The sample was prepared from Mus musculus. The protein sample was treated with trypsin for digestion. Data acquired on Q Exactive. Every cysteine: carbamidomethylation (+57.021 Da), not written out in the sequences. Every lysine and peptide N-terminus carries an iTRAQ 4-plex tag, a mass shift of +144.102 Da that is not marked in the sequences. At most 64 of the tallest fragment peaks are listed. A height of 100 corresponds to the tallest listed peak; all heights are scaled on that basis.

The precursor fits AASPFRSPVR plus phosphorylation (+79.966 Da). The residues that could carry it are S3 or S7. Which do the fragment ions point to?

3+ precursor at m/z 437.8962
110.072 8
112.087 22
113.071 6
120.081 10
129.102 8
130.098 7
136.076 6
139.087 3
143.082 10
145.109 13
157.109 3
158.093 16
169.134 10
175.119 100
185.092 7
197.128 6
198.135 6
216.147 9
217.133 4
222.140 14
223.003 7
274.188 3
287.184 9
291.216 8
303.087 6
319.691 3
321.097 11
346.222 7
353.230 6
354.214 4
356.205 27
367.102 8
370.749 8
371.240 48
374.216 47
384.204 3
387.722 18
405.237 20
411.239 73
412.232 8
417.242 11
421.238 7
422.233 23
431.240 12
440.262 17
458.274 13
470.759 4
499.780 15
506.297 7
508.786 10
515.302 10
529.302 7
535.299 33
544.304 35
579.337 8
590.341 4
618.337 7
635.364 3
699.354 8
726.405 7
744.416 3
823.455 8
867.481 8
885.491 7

Evidence: b3 at 374.216, b6++ at 387.722 and b5 at 618.337. Fits S7. Does not fit S3. Assigned site S7: AASPFRS(ph)PVR.

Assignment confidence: 98%
Interpreted peaks: [(175.12, "y1"), (371.24, "y3"), (374.22, "b3"), (356.21, "b3-H2O"), (422.23, "b7-H3PO4++"), (112.09, "immonium R-NH3"), (405.24, "prec-H3PO4+++"), (387.72, "b6++"), (440.26, "y4-H3PO4"), (158.09, "y1-NH3"), (499.78, "y9-H3PO4++"), (145.11, "intact tag"), (120.08, "immonium F"), (169.13, "int PV-CO"), (216.15, "b1"), (287.18, "b2"), (346.22, "a3"), (618.34, "b5"), (185.09, "int SP"), (353.23, "y3-H2O"), (197.13, "int PV"), (590.34, "a5"), (354.21, "y3-NH3"), (470.76, "b8-H3PO4++"), (274.19, "y2"), (157.11, "y1-H2O")]